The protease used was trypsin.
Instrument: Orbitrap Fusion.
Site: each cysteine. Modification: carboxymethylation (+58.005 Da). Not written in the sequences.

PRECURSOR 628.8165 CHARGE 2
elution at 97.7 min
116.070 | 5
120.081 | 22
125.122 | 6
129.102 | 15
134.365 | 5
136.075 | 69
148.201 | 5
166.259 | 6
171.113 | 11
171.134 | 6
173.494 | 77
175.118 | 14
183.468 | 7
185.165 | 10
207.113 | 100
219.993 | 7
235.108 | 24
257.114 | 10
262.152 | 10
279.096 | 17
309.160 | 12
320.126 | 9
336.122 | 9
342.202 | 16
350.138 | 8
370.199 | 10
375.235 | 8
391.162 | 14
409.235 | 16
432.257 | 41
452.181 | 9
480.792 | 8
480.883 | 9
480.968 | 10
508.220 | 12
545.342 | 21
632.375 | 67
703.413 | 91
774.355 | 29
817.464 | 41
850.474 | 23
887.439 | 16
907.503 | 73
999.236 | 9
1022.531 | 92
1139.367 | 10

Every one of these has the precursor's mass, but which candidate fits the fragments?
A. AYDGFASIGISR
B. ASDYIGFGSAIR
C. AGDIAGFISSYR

A (AYDGFASIGISR).

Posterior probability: 99%
Peak assignments: {"a2": 207.113, "y10": 1022.531, "y7": 703.413, "y9": 907.503, "immonium Y": 136.075, "y6": 632.375, "y4": 432.257, "b2": 235.108, "y8": 850.474, "immonium F": 120.081, "y5": 545.342, "YD internal": 279.096, "DGFA internal": 391.162, "y1": 175.118, "IG internal": 171.113, "y2": 262.152, "DGF internal": 320.126, "YDG internal": 336.122, "y3": 375.235, "b3": 350.138}